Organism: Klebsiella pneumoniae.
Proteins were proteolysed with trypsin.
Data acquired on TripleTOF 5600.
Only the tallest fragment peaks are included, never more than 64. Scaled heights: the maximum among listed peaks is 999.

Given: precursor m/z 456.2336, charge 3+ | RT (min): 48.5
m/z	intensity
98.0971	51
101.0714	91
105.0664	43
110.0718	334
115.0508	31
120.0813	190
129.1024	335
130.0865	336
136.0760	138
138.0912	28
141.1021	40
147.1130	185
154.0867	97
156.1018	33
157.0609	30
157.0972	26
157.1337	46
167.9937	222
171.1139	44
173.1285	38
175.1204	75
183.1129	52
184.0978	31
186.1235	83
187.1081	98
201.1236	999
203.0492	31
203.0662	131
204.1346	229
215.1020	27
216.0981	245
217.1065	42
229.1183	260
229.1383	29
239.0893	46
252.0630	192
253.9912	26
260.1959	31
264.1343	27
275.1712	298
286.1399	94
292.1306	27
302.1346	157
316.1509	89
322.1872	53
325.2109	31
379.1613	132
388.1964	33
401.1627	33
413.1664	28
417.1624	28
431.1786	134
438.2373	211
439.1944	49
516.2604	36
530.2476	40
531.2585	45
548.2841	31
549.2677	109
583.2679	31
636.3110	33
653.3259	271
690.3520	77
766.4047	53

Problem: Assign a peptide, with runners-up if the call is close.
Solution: DLSDVALSQYAGK
Chance of being right: 99%

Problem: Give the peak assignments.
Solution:
mz,ion
101.0714,Q immonium
129.1024,y1-H2O
130.0865,y1-NH3
136.0760,Y immonium
138.0912,y3++
147.1130,y1
171.1139,VA internal
186.1235,y2-H2O
187.1081,y2-NH3
201.1236,a2
203.0662,SD internal
204.1346,y2
215.1020,DV internal
216.0981,SQ internal
229.1183,b2
264.1343,QY-CO internal
275.1712,y3
286.1399,DVA internal
292.1306,QY internal
302.1346,SDV internal
316.1509,b3
379.1613,SQY internal
413.1664,b4-H2O
431.1786,b4
438.2373,y4
530.2476,b5
549.2677,y5-NH3
583.2679,b6-H2O
653.3259,y6
766.4047,y7

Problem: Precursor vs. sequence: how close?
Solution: Calculation gives m/z 456.2331, hence an error of +1.0 ppm.

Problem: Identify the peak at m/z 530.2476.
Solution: The peak at m/z 530.2476 belongs to b5, i.e. the first 5 residues (DLSDV), charge 1+.

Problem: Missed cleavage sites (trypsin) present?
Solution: Zero missed sites.

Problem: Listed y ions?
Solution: y1, y2, y3, y4, y6 and y7.